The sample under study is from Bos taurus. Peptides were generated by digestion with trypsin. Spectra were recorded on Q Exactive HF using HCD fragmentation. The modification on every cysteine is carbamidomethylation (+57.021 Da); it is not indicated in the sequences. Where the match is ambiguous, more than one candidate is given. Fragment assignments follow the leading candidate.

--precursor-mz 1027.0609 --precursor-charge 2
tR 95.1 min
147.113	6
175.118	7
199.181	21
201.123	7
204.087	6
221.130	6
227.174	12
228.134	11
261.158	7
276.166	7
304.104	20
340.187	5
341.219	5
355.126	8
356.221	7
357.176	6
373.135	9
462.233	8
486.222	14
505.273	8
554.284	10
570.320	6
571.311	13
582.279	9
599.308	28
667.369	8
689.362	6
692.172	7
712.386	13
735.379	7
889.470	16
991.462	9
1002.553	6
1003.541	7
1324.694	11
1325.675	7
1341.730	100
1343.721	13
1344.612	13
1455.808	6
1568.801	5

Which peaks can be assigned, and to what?
147.11 is y1 +K | 261.16 is y2 +N | 462.23 is y4 +SN | 689.36 is y6 +NL | 889.47 is y8 +SL | 1002.55 is y9 +L | 1341.73 is y12 +PEL | 227.17 is b2 +II | 356.22 is b3 +E | 599.31 is b5 +EN | 712.39 is b6 +I | 1324.69 is y12-NH3 | 582.28 is b5-NH3 | 199.18 is a2 | 571.31 is a5 | 201.12 is internal LS | 228.13 is internal NI | 340.19 is internal IPE | 341.22 is internal LNL | 355.13 is internal EEN-H2O | 357.18 is internal ENI | 373.14 is internal EEN | 486.22 is internal IEEN

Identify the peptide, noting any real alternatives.
IIEENIPELLSLNLSNNK, 0.99